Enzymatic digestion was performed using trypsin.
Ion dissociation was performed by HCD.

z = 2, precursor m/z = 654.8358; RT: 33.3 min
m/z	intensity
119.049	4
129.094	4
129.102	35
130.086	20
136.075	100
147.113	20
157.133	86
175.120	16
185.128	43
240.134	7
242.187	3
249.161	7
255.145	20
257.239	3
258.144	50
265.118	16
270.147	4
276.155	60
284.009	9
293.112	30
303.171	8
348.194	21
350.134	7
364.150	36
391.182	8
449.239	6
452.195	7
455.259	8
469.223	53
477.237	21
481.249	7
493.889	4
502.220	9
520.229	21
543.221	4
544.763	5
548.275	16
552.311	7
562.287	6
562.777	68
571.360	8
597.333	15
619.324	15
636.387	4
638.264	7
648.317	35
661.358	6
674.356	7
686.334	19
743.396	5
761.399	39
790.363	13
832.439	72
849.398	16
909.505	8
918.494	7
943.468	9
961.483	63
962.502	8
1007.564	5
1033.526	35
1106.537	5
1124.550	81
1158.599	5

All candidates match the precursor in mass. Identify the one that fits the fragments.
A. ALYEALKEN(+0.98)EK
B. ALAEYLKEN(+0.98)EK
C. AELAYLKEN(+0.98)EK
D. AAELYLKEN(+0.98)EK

It's A: ALYEALKEN(+0.98)EK. Tally of matched b and y ions: 19 for A, 14 for B, 11 for C and 11 for D.

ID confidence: confident, 99%
Peaks accounted for: 129.102 is y1-H2O | 130.086 is y1-NH3 | 136.075 is imm. Y | 147.113 is y1 | 157.133 is a2 | 185.128 is b2 | 242.187 is LK internal | 258.144 is y2-H2O | 265.118 is YE-CO internal | 276.155 is y2 | 293.112 is YE internal | 348.194 is b3 | 364.150 is YEA internal | 391.182 is y3 | 449.239 is a4 | 477.237 is b4 | 481.249 is y8^2+ | 502.220 is y4-H2O | 520.229 is y4 | 548.275 is b5 | 562.777 is y9^2+ | 619.324 is y10^2+ | 648.317 is y5 | 661.358 is b6 | 743.396 is y6-H2O | 761.399 is y6 | 832.439 is y7 | 918.494 is b8 | 943.468 is y8-H2O | 961.483 is y8 | 1033.526 is b9 | 1106.537 is y9-H2O | 1124.550 is y9